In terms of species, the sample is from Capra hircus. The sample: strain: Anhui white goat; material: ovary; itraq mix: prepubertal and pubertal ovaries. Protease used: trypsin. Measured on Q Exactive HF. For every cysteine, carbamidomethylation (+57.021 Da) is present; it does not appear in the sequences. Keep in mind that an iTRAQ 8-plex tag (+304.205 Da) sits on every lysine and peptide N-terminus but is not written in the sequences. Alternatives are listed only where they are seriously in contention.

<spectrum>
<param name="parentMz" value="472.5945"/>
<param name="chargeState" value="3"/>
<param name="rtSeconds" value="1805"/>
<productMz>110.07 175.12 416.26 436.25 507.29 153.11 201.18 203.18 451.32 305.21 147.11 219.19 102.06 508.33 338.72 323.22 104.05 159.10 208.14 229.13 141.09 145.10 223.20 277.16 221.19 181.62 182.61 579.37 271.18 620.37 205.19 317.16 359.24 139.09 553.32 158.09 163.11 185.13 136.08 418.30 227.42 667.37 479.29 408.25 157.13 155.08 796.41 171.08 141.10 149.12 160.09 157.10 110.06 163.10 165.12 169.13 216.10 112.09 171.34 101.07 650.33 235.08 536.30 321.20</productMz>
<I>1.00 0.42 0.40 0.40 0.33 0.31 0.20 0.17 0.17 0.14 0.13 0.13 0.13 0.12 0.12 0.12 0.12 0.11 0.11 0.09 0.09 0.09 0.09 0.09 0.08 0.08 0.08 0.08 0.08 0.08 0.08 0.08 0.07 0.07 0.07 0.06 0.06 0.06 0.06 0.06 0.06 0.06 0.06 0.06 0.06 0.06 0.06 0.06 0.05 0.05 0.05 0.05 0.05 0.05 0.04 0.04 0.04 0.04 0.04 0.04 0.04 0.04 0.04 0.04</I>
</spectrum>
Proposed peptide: MALENHGLAR
Chance of being right: 99%
Lower-ranked matches: none
Calculated monoisotopic mass: 1414.7658 Da; Error: -2.9 ppm; Share of listed intensity explained: 50%; Bond coverage: 8 of 9; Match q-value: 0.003; Precursor neutral mass: 1414.762 Da
Ions assigned: 175.12 y1, 359.24 y3, 416.26 y4, 553.32 y5, 277.16 y5²⁺, 667.37 y6, 796.41 y7, 436.25 b1, 507.29 b2, 620.37 b3, 158.09 y1-NH3, 229.13 y2-NH3, 536.30 y5-NH3, 650.33 y6-NH3, 408.25 a1, 479.29 a2, 157.13 internal AL-CO, 185.13 internal AL, 102.06 immonium E, 104.05 immonium M, 110.07 immonium H, 112.09 immonium R-NH3